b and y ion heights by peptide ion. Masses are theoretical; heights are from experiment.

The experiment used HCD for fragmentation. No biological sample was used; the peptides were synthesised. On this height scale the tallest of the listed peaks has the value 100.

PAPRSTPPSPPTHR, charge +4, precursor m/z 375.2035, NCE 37
169.097 18 b(2)
175.119 44 y(1)
255.145 3 b(5)++
255.643 9 y(4)++
304.169 11 y(5)++
305.669 51 b(6)++
312.178 14 y(2)
354.195 30 b(7)++
402.722 5 b(8)++
413.226 24 y(3)
422.251 1 b(4)
446.238 3 b(9)++
495.262 9 y(9)++
509.283 2 b(5)
510.278 100 y(4)
607.331 21 y(5)
610.331 30 b(6)
694.363 6 y(6)
707.383 3 b(7)
791.416 3 y(7)

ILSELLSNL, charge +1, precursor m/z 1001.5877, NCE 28
227.175 15 b(2)
246.145 6 y(2)
314.207 8 b(3)
333.177 8 y(3)
443.250 100 b(4)
446.261 9 y(4)
556.334 94 b(5)
559.345 7 y(5)
669.418 27 b(6)
688.388 2 y(6)
756.450 9 b(7)
775.420 2 y(7)
870.493 8 b(8)
888.504 1 y(8)

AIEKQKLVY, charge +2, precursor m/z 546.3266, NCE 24
182.081 23 y(1)
185.128 35 b(2)
281.150 36 y(2)
314.171 6 b(3)
389.745 2 y(6)++
394.234 3 y(3)
406.255 9 b(7)++
454.266 29 y(7)++
455.790 100 b(8)++
510.808 8 y(8)++
522.329 4 y(4)
570.325 4 b(5)
650.387 9 y(5)
698.420 11 b(6)
778.482 14 y(6)
811.504 36 b(7)
907.525 28 y(7)
910.572 10 b(8)

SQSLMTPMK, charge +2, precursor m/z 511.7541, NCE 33
147.113 26 y(1)
216.098 66 b(2)
278.153 8 y(2)
303.130 11 b(3)
375.206 84 y(3)
476.254 27 y(4)
607.294 21 y(5)
720.378 22 y(6)
807.410 100 y(7)

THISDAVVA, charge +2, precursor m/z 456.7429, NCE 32
189.123 41 y(2)
239.114 25 b(2)
352.198 24 b(3)
412.219 1 b(8)++
439.230 3 b(4)
554.257 16 b(5)
625.294 100 b(6)
724.362 81 b(7)
811.431 1 y(8)
823.431 2 b(8)

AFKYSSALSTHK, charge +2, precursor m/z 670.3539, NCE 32
147.113 11 y(1)
219.113 7 b(2)
284.172 23 y(2)
347.208 9 b(3)
385.219 9 y(3)
472.251 19 y(4)
497.254 3 y(9)++
510.271 34 b(4)
561.301 38 y(10)++
585.336 10 y(5)
597.303 8 b(5)
634.835 5 y(11)++
656.373 10 y(6)
684.335 4 b(6)
743.405 23 y(7)
830.437 69 y(8)
868.456 3 b(8)
993.500 100 y(9)
1121.595 18 y(10)